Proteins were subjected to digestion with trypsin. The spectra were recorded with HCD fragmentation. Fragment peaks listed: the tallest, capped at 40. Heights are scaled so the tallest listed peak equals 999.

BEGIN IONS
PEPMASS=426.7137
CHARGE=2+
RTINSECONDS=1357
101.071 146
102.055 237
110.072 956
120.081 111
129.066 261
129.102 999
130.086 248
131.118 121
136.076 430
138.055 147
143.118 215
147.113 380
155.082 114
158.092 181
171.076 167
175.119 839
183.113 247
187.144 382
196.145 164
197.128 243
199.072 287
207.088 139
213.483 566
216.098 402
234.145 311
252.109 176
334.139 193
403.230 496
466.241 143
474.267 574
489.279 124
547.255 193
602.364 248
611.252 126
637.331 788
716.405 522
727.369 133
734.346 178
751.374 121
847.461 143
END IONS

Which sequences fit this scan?
TNYAVER
Est. probability: 0.99

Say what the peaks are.
imm. E 102.06
imm. Y 136.08
y1-NH3 158.09
y1 175.12
b2-NH3 199.07
b2 216.10
y3 403.23
y4 474.27
y5 637.33
y6-NH3 734.35
y6 751.37

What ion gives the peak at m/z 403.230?
m/z 403.230 is y3: the last 3 residues (VER), charge 1+.

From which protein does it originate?
Transducin beta-like protein 3 (TBL3, Q12788, Homo sapiens), residues 13 to 19.